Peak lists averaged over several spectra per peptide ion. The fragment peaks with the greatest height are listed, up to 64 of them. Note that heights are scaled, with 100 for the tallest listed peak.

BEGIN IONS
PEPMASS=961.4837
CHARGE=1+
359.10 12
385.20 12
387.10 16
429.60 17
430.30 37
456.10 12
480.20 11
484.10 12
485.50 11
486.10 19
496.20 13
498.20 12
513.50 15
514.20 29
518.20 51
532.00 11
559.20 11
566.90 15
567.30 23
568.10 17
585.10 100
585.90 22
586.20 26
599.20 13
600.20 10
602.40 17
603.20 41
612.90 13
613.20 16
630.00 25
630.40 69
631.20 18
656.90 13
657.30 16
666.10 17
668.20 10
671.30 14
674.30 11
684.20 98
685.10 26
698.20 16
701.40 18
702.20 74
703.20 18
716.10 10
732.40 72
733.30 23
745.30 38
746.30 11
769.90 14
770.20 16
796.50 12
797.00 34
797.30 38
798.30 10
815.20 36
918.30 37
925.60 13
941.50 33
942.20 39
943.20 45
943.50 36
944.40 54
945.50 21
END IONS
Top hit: SEDAEAVLK (0.99)
Elemental formula: C40H68N10O17; Monoisotopic mass: 960.4764 Da; Explained intensity: 45%; Protein match: Chaperedoxin (cnoX, P77395); Location: 164-172
Fragment assignments:
mz,ion
359.10,y3
385.20,b4-H2O
430.30,y4
514.20,b5-H2O
532.00,b5
559.20,y5
585.10,b6-H2O
585.90,b6-H2O+i
603.20,b6
630.40,y6
674.30,a7
684.20,b7-H2O
685.10,b7-H2O+i
702.20,b7
703.20,b7+i
745.30,y7
746.30,y7+i
797.30,b8-H2O
798.30,b8-H2O+i
815.20,b8
943.50,precursor-H2O

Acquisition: The sample derives from Escherichia coli. Fragmentation was carried out by CID. Low-resolution MS/MS; allow 0.5 m/z on fragment masses.